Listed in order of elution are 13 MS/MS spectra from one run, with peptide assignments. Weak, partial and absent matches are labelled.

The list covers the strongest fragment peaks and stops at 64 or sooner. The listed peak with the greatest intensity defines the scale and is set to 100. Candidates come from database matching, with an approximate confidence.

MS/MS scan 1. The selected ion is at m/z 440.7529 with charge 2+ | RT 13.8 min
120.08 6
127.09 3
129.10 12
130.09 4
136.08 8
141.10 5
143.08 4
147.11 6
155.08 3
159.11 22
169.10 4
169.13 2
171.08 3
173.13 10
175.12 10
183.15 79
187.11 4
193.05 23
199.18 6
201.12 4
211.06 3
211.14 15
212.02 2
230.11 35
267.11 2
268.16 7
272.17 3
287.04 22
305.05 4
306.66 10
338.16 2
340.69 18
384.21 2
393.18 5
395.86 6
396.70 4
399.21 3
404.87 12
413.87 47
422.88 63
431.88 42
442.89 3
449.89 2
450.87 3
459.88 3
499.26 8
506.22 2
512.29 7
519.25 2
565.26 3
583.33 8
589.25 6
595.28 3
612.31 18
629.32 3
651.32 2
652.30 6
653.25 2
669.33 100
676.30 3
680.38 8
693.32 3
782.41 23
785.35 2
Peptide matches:
- LSPALSHR, very likely, 90%
Intensity explained: 9%
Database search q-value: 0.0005
Protein: Myopalladin (Mypn, Q5DTJ9)
Species: Mus musculus
Observed mass: 879.491 Da
Residues the ladder does not order: S6-H7
Fragment matches:
- 173.13: a_2
- 175.12: y_1
- 201.12: b_2
- 340.69: y_6²⁺
- 384.21: y_7²⁺
- 399.21: y_3
- 512.29: y_4
- 583.33: y_5
- 680.38: y_6

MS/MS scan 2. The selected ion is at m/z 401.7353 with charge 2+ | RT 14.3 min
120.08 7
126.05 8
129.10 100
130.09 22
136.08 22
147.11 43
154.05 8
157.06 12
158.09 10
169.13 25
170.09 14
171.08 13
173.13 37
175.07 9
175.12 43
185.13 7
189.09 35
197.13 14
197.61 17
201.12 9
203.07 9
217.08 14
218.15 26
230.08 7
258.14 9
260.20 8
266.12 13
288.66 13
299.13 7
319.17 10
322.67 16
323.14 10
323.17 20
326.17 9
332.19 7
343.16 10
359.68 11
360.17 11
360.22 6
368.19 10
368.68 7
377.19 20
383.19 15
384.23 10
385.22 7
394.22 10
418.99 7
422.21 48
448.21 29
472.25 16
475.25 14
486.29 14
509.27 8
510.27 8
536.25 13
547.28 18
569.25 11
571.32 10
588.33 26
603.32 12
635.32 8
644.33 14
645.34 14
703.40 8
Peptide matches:
- KAGQSRR, likely, 80%
Observed mass: 801.456 Da
Fragment matches:
- 158.09: y_1-NH3
- 175.12: y_1
- 368.19: b_4-NH3
- 385.22: b_4
- 472.25: b_5
- 603.32: y_5

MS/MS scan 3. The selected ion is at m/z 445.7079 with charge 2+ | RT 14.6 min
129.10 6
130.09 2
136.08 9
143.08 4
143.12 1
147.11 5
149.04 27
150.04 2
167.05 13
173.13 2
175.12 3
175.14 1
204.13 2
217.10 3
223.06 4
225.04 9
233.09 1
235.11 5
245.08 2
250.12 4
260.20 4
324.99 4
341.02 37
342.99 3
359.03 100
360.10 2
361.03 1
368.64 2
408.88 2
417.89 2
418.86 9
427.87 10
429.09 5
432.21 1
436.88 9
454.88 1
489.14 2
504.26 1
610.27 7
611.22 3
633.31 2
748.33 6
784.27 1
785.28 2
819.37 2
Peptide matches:
- AADEDELK, very likely, 90%
Intensity explained: 10%
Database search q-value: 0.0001
Protein: Collagen alpha-3(VI) chain (Col6a3, E9PWQ3)
Species: Mus musculus
Observed mass: 889.401 Da
Residues the ladder does not order: D5-E6
Fragment matches:
- 129.10: y_1-H2O
- 130.09: y_1-NH3
- 143.08: b_2
- 147.11: y_1
- 260.20: y_2
- 504.26: y_4
- 633.31: y_5
- 748.33: y_6
- 819.37: y_7

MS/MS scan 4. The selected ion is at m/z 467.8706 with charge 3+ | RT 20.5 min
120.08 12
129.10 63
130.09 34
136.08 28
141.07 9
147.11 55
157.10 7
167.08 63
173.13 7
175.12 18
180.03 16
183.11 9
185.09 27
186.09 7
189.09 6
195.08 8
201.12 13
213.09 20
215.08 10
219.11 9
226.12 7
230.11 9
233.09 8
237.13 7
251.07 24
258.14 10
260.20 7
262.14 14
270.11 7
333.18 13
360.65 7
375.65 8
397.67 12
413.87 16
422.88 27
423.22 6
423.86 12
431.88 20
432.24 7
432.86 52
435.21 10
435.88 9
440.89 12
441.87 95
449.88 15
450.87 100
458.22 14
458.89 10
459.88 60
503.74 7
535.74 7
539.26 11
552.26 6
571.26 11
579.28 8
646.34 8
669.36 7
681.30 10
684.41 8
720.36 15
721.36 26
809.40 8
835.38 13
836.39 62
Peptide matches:
- EMANM(+15.99)KEEFEK, very likely, 90%
Intensity explained: 20%
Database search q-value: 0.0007
Protein: Myosin-1 (Myh1, Q5SX40)
Species: Mus musculus
Observed mass: 1400.590 Da
Residues the ladder does not order: E1-M2, N4-M5, F9-E10
Fragment matches:
- 120.08: Imm-F
- 129.10: y_1-H2O
- 130.09: y_1-NH3
- 147.11: y_1
- 233.09: a_2
- 258.14: y_2-H2O
- 423.22: y_3
- 503.74: y_8-CH4SO²⁺
- 535.74: y_8²⁺
- 539.26: y_9-CH4SO²⁺
- 552.26: y_4
- 571.26: y_9²⁺
- 681.30: y_5
- 809.40: y_6

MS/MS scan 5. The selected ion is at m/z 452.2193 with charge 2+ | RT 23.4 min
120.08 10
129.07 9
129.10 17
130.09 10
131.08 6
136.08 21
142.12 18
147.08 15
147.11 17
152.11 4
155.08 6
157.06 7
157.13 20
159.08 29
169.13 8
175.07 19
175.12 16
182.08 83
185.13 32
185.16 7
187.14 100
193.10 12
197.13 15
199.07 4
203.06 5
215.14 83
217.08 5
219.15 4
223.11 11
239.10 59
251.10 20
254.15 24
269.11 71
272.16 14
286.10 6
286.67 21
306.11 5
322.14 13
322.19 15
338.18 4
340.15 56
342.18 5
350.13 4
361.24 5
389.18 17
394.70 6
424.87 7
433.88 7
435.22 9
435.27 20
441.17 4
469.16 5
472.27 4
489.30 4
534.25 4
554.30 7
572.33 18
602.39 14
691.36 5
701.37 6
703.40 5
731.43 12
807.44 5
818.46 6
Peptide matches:
- DSEHIFR, very likely, 90%
Intensity explained: 14%
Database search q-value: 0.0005
Protein: Protein kinase C theta type (Prkcq, Q02111)
Species: Mus musculus
Observed mass: 902.424 Da
Residues the ladder does not order: none
Fragment matches:
- 120.08: Imm-F
- 175.07: a_2
- 175.12: y_1
- 203.06: b_2
- 286.67: y_4²⁺
- 322.19: y_2
- 342.18: y_5-H2O²⁺
- 394.70: y_6²⁺
- 435.27: y_3
- 441.17: a_4
- 469.16: b_4
- 572.33: y_4
- 701.37: y_5

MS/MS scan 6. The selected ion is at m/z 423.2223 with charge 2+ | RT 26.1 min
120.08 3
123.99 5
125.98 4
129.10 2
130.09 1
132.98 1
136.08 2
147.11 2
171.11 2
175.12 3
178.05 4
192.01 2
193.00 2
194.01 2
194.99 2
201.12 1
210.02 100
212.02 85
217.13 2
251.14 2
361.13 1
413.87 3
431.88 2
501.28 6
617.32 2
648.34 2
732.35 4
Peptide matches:
- IDEALER, very likely, 90%
Intensity explained: 5%
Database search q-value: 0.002
Protein: Dystrophin (Dmd, P11531)
Species: Mus musculus
Observed mass: 844.430 Da
Residues the ladder does not order: E3-E6
Fragment matches:
- 175.12: y_1
- 201.12: a_2
- 617.32: y_5
- 732.35: y_6

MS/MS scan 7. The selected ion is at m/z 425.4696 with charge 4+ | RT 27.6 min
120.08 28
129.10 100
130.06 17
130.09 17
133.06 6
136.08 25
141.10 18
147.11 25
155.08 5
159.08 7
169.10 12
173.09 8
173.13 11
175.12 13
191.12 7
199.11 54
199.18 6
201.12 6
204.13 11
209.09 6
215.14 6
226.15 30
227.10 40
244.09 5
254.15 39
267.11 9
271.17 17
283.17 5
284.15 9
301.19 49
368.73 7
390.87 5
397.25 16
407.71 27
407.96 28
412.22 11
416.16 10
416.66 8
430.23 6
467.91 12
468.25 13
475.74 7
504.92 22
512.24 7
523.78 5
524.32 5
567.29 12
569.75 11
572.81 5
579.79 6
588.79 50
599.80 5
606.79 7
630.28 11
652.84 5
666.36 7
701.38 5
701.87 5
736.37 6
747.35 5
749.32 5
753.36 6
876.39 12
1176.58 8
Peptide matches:
- APEPKPEFHVHEPGK, near certain, 99%
Intensity explained: 49%
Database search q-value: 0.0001
Protein: Titin (Ttn, A2ASS6)
Species: Mus musculus
Observed mass: 1697.849 Da
Residues the ladder does not order: P6-E7, F8-H9
Fragment matches:
- 120.08: Imm-F
- 129.10: y_1-H2O
- 130.09: y_1-NH3
- 141.10: a_2
- 147.11: y_1
- 169.10: b_2
- 204.13: y_2
- 283.17: y_3-H2O
- 284.15: y_5²⁺
- 301.19: y_3
- 407.71: y_14⁴⁺
- 407.96: y_14⁴⁺+i
- 412.22: y_4-H2O
- 430.23: y_4
- 467.91: y_12³⁺
- 468.25: y_12³⁺+i
- 475.74: y_8²⁺
- 567.29: y_5
- 579.79: y_10-H2O²⁺
- 588.79: y_10²⁺
- 652.84: y_11²⁺
- 666.36: y_6
- 747.35: int PEFHVH
- 1176.58: y_10

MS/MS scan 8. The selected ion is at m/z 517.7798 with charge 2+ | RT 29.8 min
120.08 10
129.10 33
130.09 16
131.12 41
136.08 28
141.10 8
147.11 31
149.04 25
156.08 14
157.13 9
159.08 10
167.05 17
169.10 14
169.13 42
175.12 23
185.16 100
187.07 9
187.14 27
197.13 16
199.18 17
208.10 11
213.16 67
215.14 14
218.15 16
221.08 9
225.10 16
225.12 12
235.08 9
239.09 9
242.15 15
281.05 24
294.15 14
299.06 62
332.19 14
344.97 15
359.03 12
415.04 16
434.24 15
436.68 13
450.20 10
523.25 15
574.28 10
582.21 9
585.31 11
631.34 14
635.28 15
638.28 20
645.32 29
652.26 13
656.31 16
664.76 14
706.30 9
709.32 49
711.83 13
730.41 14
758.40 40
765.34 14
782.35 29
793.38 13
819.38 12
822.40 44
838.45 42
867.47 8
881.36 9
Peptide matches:
- VLIADTQM(+15.99)K, near certain, 99%
Intensity explained: 35%
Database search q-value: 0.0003
Protein: Titin (Ttn, A2ASS6)
Species: Mus musculus
Observed mass: 1033.545 Da
Residues the ladder does not order: V1-L2, T6-Q7
Fragment matches:
- 129.10: y_1-H2O
- 130.09: y_1-NH3
- 147.11: y_1
- 185.16: a_2
- 213.16: b_2
- 294.15: y_2
- 523.25: y_4
- 574.28: y_5-CH4SO
- 638.28: y_5
- 645.32: y_6-CH4SO
- 709.32: y_6
- 758.40: y_7-CH4SO
- 822.40: y_7

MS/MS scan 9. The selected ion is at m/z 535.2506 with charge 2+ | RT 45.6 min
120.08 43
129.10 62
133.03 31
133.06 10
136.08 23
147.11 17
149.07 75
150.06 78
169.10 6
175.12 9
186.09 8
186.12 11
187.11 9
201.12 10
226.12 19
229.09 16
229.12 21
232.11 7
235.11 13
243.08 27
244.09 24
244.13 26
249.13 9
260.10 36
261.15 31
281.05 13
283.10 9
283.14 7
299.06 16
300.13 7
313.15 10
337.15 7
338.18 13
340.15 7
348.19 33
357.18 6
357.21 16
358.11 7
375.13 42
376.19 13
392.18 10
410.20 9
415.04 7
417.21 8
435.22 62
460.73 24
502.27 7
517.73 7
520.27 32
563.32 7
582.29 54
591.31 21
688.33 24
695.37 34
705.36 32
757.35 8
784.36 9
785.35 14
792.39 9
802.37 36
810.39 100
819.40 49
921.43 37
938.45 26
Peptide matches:
- MQDLFSSNK, near certain, 99%
Intensity explained: 53%
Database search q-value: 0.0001
Observed mass: 1068.487 Da
Residues the ladder does not order: none
Fragment matches:
- 120.08: Imm-F
- 129.10: y_1-H2O
- 147.11: y_1
- 201.12: int DL-CO
- 229.12: int DL
- 232.11: a_2
- 235.11: int FS
- 243.08: b_2-NH3
- 244.09: int QD
- 244.13: y_2-NH3
- 260.10: b_2
- 261.15: y_2
- 348.19: y_3
- 357.18: int QDL
- 358.11: b_3-NH3
- 375.13: b_3
- 376.19: int DLF
- 417.21: y_4-H2O
- 435.22: y_4
- 460.73: y_8-H2O²⁺
- 582.29: y_5
- 695.37: y_6
- 792.39: y_7-H2O
- 810.39: y_7
- 921.43: y_8-NH3
- 938.45: y_8

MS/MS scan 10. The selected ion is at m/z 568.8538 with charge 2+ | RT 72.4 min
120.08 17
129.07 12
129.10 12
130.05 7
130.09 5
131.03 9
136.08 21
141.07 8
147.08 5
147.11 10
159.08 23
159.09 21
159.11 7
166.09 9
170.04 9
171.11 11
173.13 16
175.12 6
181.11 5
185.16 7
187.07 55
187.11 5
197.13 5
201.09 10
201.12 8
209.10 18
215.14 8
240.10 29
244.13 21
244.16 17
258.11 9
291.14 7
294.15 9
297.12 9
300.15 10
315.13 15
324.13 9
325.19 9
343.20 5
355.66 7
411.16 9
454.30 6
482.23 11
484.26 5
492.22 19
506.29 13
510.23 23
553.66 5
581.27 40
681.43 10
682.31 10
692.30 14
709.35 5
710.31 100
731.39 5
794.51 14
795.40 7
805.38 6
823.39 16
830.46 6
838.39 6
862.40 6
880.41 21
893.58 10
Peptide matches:
- SGVVLLNPIPK, very likely, 90%
Intensity explained: 14%
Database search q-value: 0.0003
Protein: Tyrosine-protein kinase Fer (Fer, P70451)
Species: Mus musculus
Observed mass: 1135.693 Da
Residues the ladder does not order: S1-V3, L6-N7, P8-I9
Fragment matches:
- 129.10: y_1-H2O
- 130.09: y_1-NH3
- 147.11: y_1
- 244.13: b_3
- 244.16: y_2
- 325.19: b_4-H2O
- 343.20: b_4
- 454.30: y_4
- 681.43: y_6
- 794.51: y_7
- 893.58: y_8

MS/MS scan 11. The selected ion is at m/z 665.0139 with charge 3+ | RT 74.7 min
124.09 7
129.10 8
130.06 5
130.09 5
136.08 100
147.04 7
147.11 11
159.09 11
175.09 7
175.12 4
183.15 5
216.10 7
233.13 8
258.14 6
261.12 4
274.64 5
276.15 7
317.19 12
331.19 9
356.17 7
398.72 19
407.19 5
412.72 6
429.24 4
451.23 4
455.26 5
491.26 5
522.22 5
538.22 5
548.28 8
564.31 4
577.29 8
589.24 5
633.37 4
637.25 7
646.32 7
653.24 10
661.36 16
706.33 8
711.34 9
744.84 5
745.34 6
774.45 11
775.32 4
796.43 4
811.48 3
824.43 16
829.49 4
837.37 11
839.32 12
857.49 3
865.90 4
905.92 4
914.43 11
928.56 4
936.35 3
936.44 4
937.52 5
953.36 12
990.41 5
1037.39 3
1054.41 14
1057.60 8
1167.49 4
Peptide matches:
- LVRPLYSVEVMETETAR, very likely, 90%
Intensity explained: 29%
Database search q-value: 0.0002
Protein: Titin (Ttn, A2ASS6)
Species: Mus musculus
Observed mass: 1992.020 Da
Residues the ladder does not order: L1-S7, T13-A16
Fragment matches:
- 136.08: Imm-Y
- 175.12: y_1
- 577.29: y_5
- 706.33: y_6
- 811.48: b_7-H2O
- 829.49: b_7
- 837.37: y_7
- 928.56: b_8
- 936.44: y_8
- 1057.60: b_9

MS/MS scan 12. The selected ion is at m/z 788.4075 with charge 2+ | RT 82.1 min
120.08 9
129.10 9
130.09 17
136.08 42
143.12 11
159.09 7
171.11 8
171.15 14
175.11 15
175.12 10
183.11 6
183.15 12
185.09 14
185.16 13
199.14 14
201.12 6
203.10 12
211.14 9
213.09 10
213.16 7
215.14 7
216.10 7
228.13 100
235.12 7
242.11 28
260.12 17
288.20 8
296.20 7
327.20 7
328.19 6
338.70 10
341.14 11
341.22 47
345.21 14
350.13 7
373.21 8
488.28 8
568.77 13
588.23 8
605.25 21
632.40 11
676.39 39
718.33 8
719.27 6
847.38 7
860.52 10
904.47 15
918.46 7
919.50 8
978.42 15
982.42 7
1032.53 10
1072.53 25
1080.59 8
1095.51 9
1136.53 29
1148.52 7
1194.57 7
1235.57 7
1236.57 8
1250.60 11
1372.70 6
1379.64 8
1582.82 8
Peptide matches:
- INIVPDMVEM(+15.99)VTAK, long shot, 30%
- INIVPDM(+15.99)VEMVTAK, long shot, 30%
Observed mass: 1574.800 Da
Fragment matches under the best match:
- 129.10: y_1-H2O
- 130.09: y_1-NH3
- 201.12: y_2-NH3
- 228.13: b_2
- 327.20: int NIV
- 341.22: b_3
- 568.77: y_10²⁺
- 719.27: int PDMVEM(+15.99)
- 1072.53: y_10-CH4SO
- 1136.53: y_10
Apparently also in the isolation window: VVESMQSTLDAEIR/2 at m/z 789.39, with y_1 175.12, b_2 199.14, y_2 288.20, b_3 328.19, y_4 488.28, y_8 904.47, y_9 1032.53, y_11 1250.60, y_12 1379.64

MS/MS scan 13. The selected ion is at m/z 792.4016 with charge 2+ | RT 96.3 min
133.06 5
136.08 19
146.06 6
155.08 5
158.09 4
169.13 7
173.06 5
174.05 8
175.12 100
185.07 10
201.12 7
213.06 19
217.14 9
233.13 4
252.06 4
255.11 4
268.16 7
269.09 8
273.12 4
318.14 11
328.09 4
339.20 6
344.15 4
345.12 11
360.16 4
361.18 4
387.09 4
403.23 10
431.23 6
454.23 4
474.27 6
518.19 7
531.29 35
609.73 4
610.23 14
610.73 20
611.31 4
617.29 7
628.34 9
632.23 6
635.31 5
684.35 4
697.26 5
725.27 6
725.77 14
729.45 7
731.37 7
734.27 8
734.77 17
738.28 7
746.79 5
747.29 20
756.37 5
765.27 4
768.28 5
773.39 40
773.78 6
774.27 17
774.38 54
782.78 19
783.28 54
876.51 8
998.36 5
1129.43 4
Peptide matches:
- IMDANYFGPITLTK, toss-up, 60%
Observed mass: 1582.789 Da
Fragment matches:
- 136.08: Imm-Y
- 217.14: a_2
- 360.16: b_3
- 729.45: y_7
- 876.51: y_8

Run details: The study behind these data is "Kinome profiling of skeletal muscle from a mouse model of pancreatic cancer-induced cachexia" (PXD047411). The material is from Mus musculus. The sample: strain: C57BL/6J; material: quadriceps muscle; extract: multiplexed kinase inhibitor bead enrichment. For digestion, trypsin was used. Fragmentation: HCD; instrument: Q Exactive HF.